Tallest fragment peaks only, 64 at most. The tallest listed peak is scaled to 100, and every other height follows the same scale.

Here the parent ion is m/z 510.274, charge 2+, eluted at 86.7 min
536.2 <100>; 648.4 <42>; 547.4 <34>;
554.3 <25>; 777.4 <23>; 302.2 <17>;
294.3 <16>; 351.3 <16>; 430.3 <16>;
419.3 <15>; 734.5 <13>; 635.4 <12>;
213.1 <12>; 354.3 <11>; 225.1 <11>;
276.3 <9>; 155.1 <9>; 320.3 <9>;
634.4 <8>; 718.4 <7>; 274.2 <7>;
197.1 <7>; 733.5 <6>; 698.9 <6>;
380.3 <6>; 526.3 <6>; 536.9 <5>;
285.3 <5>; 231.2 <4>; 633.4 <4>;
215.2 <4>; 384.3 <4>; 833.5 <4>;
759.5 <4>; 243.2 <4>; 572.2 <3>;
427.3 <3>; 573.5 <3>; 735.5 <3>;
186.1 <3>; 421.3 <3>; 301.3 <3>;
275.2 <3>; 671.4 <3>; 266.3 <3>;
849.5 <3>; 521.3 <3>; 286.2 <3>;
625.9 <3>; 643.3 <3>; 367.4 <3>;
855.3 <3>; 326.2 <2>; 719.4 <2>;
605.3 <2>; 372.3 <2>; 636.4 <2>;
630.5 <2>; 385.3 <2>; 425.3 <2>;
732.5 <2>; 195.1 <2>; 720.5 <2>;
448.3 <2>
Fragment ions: 294.3 [y2 +FK] | 351.3 [y3 +G] | 448.3 [y4 +P] | 547.4 [y5 +V] | 648.4 [y6 +T] | 777.4 [y7 +E] | 243.2 [b2 +EL] | 372.3 [b3 +E] | 276.3 [y2-H2O] | 430.3 [y4-H2O] | 759.5 [y7-H2O] | 225.1 [b2-H2O] | 354.3 [b3-H2O] | 554.3 [b5-H2O] | 215.2 [a2]
Plausible peptides: {"ELETVPGFK": "99%"}
Chemical formula: C47H74N10O15
Monoisotopic mass: 1018.5335 Da
Matched intensity: 39%
Bond coverage: 6 of 8
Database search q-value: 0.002
Source protein: Aspartate aminotransferase (B9G79_15305, A0A1Z3NBH5)
Residues: 309-317
Precursor neutral mass: 1018.533 Da

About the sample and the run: Experimental condition: organism: Bdellovibrio bacteriovorus; material: cells; extract: sucrose gradient top fraction (soluble cytosolic proteins); method: LTQ Orbitrap Velos, CID, 120 min stepped gradient. Peptides were generated by digestion with trypsin. Acquired with CID fragmentation. Fragment masses are of low resolution, good to about 0.5 m/z.